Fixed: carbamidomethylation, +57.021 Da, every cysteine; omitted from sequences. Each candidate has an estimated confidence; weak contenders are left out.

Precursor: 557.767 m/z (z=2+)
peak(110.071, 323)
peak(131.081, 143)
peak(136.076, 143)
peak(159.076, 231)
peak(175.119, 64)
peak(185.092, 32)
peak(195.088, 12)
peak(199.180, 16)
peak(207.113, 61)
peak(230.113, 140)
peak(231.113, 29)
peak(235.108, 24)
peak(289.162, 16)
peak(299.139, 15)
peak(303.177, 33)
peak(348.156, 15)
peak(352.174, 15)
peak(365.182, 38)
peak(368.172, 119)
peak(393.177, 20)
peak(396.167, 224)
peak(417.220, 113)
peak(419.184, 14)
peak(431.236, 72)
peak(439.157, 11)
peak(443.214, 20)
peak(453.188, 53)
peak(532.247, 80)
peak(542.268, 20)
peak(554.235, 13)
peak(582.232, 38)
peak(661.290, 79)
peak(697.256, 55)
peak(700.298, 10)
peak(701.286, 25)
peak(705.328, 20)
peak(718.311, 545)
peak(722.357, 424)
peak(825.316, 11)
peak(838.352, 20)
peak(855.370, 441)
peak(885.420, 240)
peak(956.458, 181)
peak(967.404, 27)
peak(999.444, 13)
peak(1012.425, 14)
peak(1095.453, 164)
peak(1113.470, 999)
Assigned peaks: a(2) (131.081) | immonium Y (136.076) | b(2) (159.076) | y(1) (175.119) | b(3) (230.113) | y(3) (303.177) | a(4) (365.182) | b(4) (393.177) | y(4) (431.236) | y(7)^2 (443.214) | y(5)-NH3 (542.268) | y(6)-NH3 (705.328) | y(6) (722.357) | y(7) (885.420) | y(8) (956.458)
Leading candidate: SAAYYQQGAR
Match confidence: secure
Close rivals: none in contention
Mods: none; Elemental formula: C48H71N15O16; Calculated monoisotopic mass: 1113.5203 Da; Explained intensity: 33%; Bonds covered: 6 of 9; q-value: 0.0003; Neutral mass: 1113.519 Da; Order not fixed by the main ion series: S1-A2, Y5-Q6, G8-A9

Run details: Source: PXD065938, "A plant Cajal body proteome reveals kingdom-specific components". The sample was sourced from Nicotiana benthamiana. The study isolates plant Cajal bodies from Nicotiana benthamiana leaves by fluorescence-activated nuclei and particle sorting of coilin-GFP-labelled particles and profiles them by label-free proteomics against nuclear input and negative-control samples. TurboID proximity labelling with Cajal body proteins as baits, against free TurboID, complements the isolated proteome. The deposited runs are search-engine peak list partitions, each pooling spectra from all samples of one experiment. Sample details: material: leaf nuclear fractions and isolated Cajal bodies; extract: fluorescence-activated sorted nuclei and particles, crosslink reversed; method: label-free, Orbitrap Exploris 480, top20 HCD; pooled peak list. Enzyme used for proteolysis: trypsin. Where isotope peaks gave a fragment's charge, it was converted to its singly charged m/z.